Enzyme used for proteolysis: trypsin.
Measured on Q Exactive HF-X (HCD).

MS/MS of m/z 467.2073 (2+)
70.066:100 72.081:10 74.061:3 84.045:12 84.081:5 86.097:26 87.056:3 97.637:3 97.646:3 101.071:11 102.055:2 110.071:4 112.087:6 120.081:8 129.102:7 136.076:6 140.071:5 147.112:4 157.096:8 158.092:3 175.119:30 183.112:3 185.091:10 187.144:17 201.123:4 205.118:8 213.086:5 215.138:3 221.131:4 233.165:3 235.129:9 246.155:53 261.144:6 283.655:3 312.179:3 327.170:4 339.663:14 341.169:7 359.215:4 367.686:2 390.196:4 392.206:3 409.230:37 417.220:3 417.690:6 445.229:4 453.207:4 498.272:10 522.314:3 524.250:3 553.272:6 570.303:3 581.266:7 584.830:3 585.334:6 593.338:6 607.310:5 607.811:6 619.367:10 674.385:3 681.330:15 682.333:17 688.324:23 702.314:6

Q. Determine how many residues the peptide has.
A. The peptide has 9 residues.

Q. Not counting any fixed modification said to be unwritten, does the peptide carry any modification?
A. Yes. Reportable: cyclisation to pyroglutamate on the N-terminus.

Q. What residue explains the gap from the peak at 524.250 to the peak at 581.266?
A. The two peaks differ by 57.016; this matches glycine (G), residue mass 57.021.

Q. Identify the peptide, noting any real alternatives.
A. {"[Gln->pyro-Glu]-QGSPGAYDR": "99%"}

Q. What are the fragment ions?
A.
- 70.066: P immonium
- 84.045: a1
- 101.071: Q immonium
- 112.087: R-NH3 immonium
- 136.076: Y immonium
- 158.092: y1-NH3
- 175.119: y1
- 339.663: y6++
- 453.207: y3
- 524.250: y4
- 581.266: y5

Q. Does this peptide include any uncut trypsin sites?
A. No.